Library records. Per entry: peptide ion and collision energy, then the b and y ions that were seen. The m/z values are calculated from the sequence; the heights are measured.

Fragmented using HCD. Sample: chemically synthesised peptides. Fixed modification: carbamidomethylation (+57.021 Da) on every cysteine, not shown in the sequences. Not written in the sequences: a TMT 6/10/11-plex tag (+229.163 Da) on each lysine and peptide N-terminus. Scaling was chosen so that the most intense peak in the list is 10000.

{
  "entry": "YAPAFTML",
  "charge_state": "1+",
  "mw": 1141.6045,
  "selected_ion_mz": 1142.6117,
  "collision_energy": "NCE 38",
  "msms": [[263.142, 300, "y2"], [393.234, 10000, "b1"], [464.271, 7002, "b2"], [561.323, 900, "b3"], [632.361, 2400, "b4"], [679.348, 200, "y6"], [779.429, 1100, "b5"], [880.477, 500, "b6"]]
}

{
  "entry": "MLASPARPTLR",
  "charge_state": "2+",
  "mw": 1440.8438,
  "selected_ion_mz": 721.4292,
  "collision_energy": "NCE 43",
  "msms": [[175.119, 6001, "y1"], [288.203, 700, "y2"], [361.211, 10000, "b1"], [405.751, 300, "y7++"], [474.295, 5698, "b2"], [478.781, 1200, "b7++"], [486.303, 3601, "y4"], [541.327, 300, "y10++"], [545.332, 5298, "b3"], [577.831, 600, "b9++"], [632.364, 5601, "b4"], [634.373, 500, "b10++"], [800.454, 1200, "b6"], [810.494, 400, "y7"], [897.526, 500, "y8"], [956.555, 300, "b7"], [968.564, 600, "y9"], [1081.648, 500, "y10"]]
}

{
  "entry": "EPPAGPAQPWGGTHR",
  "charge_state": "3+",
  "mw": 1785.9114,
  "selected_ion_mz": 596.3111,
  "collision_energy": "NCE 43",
  "msms": [[175.119, 2800, "y1"], [312.178, 600, "y2"], [357.178, 100, "y6++"], [359.213, 5698, "b1"], [405.704, 300, "y7++"], [413.226, 200, "y3"], [456.266, 3899, "b2"], [470.247, 400, "y4"], [527.268, 3201, "y5"], [553.318, 200, "b3"], [624.355, 2200, "b4"], [681.377, 10000, "b5"], [713.348, 2300, "y6"], [778.430, 200, "b6"], [810.401, 5498, "y7"], [849.467, 700, "b7"], [938.459, 400, "y8"], [977.525, 300, "b8"], [1009.496, 200, "y9"]]
}

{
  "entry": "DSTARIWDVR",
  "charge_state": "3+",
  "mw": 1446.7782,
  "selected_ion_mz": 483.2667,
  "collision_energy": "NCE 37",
  "msms": [[175.119, 3799, "y1"], [274.187, 10000, "y2"], [345.197, 600, "b1"], [380.711, 1300, "b5++"], [389.214, 400, "y3"], [432.229, 400, "b2"], [437.253, 200, "b6++"], [530.293, 700, "b7++"], [533.277, 1000, "b3"], [575.294, 900, "y4"], [587.806, 7700, "b8++"], [604.314, 600, "b4"], [688.378, 800, "y5"], [873.499, 100, "b6"]]
}

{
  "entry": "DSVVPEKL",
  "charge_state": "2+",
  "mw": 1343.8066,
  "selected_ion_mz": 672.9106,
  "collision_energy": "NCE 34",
  "msms": [[345.197, 3242, "b1"], [432.229, 3242, "b2"], [489.360, 2162, "y2"], [531.298, 6484, "b3"], [607.363, 1621, "b7++"], [618.402, 270, "y3"], [630.366, 8110, "b4"], [715.455, 10000, "y4"], [814.524, 1621, "y5"], [856.461, 540, "b6"], [913.592, 270, "y6"], [1000.624, 811, "y7"]]
}

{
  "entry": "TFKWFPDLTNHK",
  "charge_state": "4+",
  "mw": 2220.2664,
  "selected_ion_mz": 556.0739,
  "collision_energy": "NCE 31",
  "msms": [[257.171, 2258, "y2++"], [314.192, 1613, "y3++"], [364.716, 968, "y4++"], [376.276, 2903, "y1"], [418.276, 645, "b3++"], [421.258, 3547, "y5++"], [511.315, 1290, "b4++"], [513.335, 2258, "y2"], [527.298, 323, "y7++"], [584.850, 3225, "b5++"], [616.007, 323, "b11+++"], [627.378, 1613, "y3"], [690.889, 10000, "b7++"], [728.425, 645, "y4"], [747.431, 2258, "b8++"], [797.955, 1290, "b9++"], [854.977, 1936, "b10++"]]
}

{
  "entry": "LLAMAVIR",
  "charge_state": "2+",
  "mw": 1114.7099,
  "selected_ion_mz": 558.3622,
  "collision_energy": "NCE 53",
  "msms": [[175.119, 6099, "y1"], [288.203, 900, "y2"], [343.254, 5200, "b1"], [387.271, 300, "y3"], [456.338, 5400, "b2"], [458.309, 300, "y4"], [527.375, 10000, "b3"], [589.349, 100, "y5"], [658.416, 4399, "b4"], [660.386, 400, "y6"], [729.453, 1300, "b5"], [773.470, 300, "y7"]]
}

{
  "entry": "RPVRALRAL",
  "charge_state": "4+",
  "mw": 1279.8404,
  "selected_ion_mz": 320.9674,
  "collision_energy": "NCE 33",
  "msms": [[132.102, 2964, "y1"], [193.639, 6479, "b1++"], [203.139, 926, "y2"], [242.166, 926, "b2++"], [246.836, 3333, "b4+++"], [270.515, 1296, "b5+++"], [291.700, 2222, "b3++"], [308.210, 1296, "b6+++"], [350.235, 1111, "y6++"], [359.240, 6113, "y3"], [360.243, 1852, "b7+++"], [369.750, 555, "b4++"], [383.923, 1111, "b8+++"], [386.271, 741, "b1"], [399.769, 3889, "y7++"], [405.269, 555, "b5++"], [448.295, 10000, "y8++"], [461.811, 3704, "b6++"], [472.324, 3333, "y4"], [543.361, 3518, "y5"], [582.393, 370, "b3"]]
}

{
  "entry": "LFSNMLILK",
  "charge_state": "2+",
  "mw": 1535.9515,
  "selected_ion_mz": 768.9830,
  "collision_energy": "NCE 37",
  "msms": [[343.254, 10000, "b1"], [376.276, 9702, "y1"], [489.360, 8701, "y2"], [490.323, 3701, "b2"], [577.355, 2400, "b3"], [602.444, 5400, "y3"], [691.398, 5298, "b4"], [715.528, 3501, "y4"], [822.438, 7202, "b5"], [846.568, 2000, "y5"], [935.522, 8301, "b6"], [960.611, 1600, "y6"], [1047.643, 3101, "y7"], [1048.606, 7202, "b7"], [1161.690, 2500, "b8"], [1194.712, 4299, "y8"]]
}

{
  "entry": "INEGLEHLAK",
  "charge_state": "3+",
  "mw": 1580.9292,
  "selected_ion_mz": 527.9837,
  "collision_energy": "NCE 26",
  "msms": [[343.254, 200, "b1"], [349.232, 3999, "y4++"], [376.276, 1700, "y1"], [413.753, 800, "y5++"], [447.313, 9102, "y2"], [470.295, 100, "y6++"], [498.806, 800, "y7++"], [511.777, 10000, "b7++"], [560.397, 5000, "y3"], [568.319, 4199, "b8++"], [586.340, 700, "b3"], [603.838, 1200, "b9++"], [620.348, 300, "y9++"], [643.361, 1000, "b4"], [697.456, 900, "y4"], [756.445, 1700, "b5"], [826.498, 200, "y5"], [885.488, 5400, "b6"], [1022.547, 300, "b7"]]
}